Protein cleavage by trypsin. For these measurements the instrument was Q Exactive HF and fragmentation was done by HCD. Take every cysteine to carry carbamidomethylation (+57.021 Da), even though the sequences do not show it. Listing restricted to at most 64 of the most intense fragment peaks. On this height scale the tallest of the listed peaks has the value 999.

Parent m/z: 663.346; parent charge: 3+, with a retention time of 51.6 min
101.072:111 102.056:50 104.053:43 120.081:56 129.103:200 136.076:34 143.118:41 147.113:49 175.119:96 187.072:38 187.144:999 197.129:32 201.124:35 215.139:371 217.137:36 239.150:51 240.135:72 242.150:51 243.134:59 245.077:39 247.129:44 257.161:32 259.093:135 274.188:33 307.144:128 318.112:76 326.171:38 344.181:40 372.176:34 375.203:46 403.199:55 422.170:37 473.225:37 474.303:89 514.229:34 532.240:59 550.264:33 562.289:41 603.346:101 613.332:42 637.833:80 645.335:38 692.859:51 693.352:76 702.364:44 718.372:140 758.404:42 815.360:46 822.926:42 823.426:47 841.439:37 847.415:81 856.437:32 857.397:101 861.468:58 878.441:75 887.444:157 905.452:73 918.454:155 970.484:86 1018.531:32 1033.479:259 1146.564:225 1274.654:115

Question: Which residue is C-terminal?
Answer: R, that is, arginine.

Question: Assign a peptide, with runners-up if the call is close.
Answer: TLEEIQKLDAEDESLVR, 0.99

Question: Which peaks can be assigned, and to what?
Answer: {"imm. Q": 101.072, "imm. E": 102.056, "y1": 175.119, "internal DA": 187.072, "a2": 187.144, "b2-H2O": 197.129, "internal SL": 201.124, "b2": 215.139, "internal IQ": 242.150, "internal LE": 243.134, "internal ED": 245.077, "y2-NH3": 257.161, "internal EE": 259.093, "y2": 274.188, "b3-H2O": 326.171, "b3": 344.181, "internal LEE": 372.176, "b4": 473.225, "y4": 474.303, "y5": 603.346, "y11^2": 637.833, "y12-H2O^2": 692.859, "y6": 718.372, "y13^2": 758.404, "y14^2": 822.926, "y14^2 iso1": 823.426, "y7": 847.415, "y15-H2O^2": 878.441, "y15^2": 887.444, "y8": 918.454, "y9": 1033.479, "y10": 1146.564, "y11": 1274.654}

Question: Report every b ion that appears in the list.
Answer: b2, b3 and b4.

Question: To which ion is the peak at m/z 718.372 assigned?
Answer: That's y6 at m/z 718.372, in other words the last 6 residues (DESLVR), charge 1+.

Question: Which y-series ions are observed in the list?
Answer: y1, y2, y4, y5, y6, y7, y8, y9, y10, y11, y13, y14 and y15.

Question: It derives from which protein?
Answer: Rho GDP-dissociation inhibitor 3 (LOC116295375, A0A6P8HUR1, Actinia tenebrosa), residues 30 to 46.